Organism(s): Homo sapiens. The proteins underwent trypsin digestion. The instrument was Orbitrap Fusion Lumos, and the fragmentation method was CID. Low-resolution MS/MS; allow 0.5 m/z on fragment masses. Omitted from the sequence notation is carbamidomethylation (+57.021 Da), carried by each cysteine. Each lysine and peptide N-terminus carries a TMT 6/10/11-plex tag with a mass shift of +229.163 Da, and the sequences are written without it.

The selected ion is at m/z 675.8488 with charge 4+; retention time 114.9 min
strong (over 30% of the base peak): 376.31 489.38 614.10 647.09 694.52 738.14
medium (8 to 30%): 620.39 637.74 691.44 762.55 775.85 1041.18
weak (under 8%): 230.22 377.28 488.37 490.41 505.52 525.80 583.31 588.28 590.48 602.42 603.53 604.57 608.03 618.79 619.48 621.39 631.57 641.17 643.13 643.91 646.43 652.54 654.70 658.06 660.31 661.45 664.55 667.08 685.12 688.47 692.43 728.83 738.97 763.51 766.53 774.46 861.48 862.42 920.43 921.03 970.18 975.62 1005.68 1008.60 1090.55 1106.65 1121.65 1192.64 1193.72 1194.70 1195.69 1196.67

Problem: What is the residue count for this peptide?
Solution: 21 residues.

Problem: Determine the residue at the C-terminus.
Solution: Lysine, symbol K.

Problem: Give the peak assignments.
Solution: 376.31 [y1] | 489.38 [y2] | 620.39 [y3] | 691.44 [y4] | 762.55 [y5] | 1121.65 [y18 2+] | 774.46 [b6] | 643.91 [b10 2+] | 694.52 [b11 2+] | 920.43 [b15 2+] | 614.10 [b15 3+] | 970.18 [b16 2+] | 647.09 [b16 3+] | 1005.68 [b17 2+] | 1041.18 [b18 2+] | 1106.65 [b19 2+] | 738.14 [b19 3+] | 775.85 [b20 3+] | 602.42 [y3-H2O] | 377.28 [y1 isotope] | 490.41 [y2 isotope] | 603.53 [y3-H2O isotope] | 621.39 [y3 isotope] | 692.43 [y4 isotope] | 763.51 [y5 isotope]

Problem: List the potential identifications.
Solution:
- ATGEADVHFETHEDAVAAMLK - 0.99

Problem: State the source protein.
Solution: G-rich sequence factor 1 (GRSF1, Q12849), residues 439 to 459.

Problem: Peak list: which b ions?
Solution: b6, b10, b11, b15, b16, b17, b18, b19 and b20.

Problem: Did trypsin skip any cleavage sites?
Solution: There are none.